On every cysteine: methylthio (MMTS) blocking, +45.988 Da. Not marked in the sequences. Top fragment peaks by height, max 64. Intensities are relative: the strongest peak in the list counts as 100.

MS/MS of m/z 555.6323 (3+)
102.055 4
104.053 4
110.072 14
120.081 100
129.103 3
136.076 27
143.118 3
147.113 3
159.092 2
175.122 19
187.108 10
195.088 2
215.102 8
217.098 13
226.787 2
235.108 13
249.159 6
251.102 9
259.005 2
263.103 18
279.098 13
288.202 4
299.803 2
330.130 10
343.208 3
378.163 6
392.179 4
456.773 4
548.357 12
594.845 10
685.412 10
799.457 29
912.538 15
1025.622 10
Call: FDVDYLINHFLIR
Match probability: 99%
Monoisotopic mass: 1663.8722 Da
Mass error: +1.7 ppm
Intensity explained: 84%
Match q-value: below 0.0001
Neutral mass: 1663.875 Da
Residues the ladder does not order: F1-D2, V3-D4, F10-L11, I12-R13
Fragment annotation: imm. H at 110.072; imm. F at 120.081; imm. Y at 136.076; int DV-CO at 187.108; int DV at 215.102; a2 at 235.108; int DY-CO at 251.102; b2 at 263.103; int DY at 279.098; y2 at 288.202; int DVD at 330.130; y5 2+ at 343.208; int VDY at 378.163; int DYL at 392.179; y7 2+ at 456.773; y4 at 548.357; y9 2+ at 594.845; y5 at 685.412; y6 at 799.457; y7 at 912.538; y8 at 1025.622

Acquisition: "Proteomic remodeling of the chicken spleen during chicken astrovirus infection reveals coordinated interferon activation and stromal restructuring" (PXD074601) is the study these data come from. Derived from Gallus gallus. Conditions of this sample: strain: specific-pathogen-free White Leghorn; material: spleen; time: 4 days post-infection. Proteolysis was carried out with trypsin. Note that the instrument was Q Exactive.